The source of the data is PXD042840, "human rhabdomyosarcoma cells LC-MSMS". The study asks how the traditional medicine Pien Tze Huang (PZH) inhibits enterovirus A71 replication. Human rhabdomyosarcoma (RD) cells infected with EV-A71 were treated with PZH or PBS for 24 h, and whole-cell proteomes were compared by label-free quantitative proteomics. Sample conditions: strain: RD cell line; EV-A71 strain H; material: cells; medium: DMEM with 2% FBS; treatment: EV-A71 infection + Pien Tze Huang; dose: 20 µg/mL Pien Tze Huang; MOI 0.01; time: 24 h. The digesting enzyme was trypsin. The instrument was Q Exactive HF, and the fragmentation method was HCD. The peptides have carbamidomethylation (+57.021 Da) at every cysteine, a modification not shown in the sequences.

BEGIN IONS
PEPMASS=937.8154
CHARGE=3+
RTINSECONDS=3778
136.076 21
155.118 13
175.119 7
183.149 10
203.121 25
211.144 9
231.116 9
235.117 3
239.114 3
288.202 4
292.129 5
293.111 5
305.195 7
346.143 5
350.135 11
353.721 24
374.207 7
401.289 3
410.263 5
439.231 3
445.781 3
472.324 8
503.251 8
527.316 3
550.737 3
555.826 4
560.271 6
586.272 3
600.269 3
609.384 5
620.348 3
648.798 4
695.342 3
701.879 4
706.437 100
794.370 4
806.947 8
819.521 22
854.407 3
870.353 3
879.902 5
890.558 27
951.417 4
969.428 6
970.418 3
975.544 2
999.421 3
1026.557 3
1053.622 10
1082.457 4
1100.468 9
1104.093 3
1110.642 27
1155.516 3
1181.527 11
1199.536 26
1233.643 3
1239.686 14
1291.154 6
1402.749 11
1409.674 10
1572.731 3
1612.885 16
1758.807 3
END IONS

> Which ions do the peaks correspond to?
136.076 is imm Y, 175.119 is y1, 183.149 is int. PI-CO, 203.121 is a2, 211.144 is int. PI, 231.116 is b2, 235.117 is int. PH, 239.114 is int. TH, 288.202 is y2, 292.129 is int. GYA, 293.111 is int. YE, 305.195 is y5++, 346.143 is b3, 350.135 is int. YEG, 353.721 is y6++, 374.207 is int. PIY, 401.289 is y3, 410.263 is y7++, 439.231 is int. VTHT, 445.781 is y8++, 472.324 is y4, 503.251 is int. PIYE, 527.316 is y9++, 550.737 is b11++, 555.826 is y10++, 560.271 is int. PIYEG, 600.269 is b12++, 609.384 is y5, 620.348 is y11++, 648.798 is b13++, 701.879 is y12++, 706.437 is y6, 806.947 is y14++, 819.521 is y7, 879.902 is b17++, 890.558 is y8, 999.421 is b10, 1053.622 is y9, 1082.457 is b11-H2O, 1100.468 is b11, 1104.093 is y20++, 1110.642 is y10, 1181.527 is b12-H2O, 1199.536 is b12, 1233.643 is y23++, 1239.686 is y11, 1291.154 is y24++, 1402.749 is y12, 1409.674 is b14, 1572.731 is b15, 1612.885 is y14, 1758.807 is b17

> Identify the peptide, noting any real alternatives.
VMDSGDGVTHTVPIYEGYALPHAILR
Reliability: 0.99

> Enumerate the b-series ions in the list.
b2, b3, b10, b11, b12, b13, b14, b15 and b17.

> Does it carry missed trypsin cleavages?
None were missed.

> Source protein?
Actin, cytoplasmic 2 (ACTG1, P63261), residues 152 to 177; the same sequence is also encoded elsewhere (other genes: 1).

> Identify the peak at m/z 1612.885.
You are looking at y14 at m/z 1612.885, which corresponds to the last 14 residues (PIYEGYALPHAILR), charge 1+.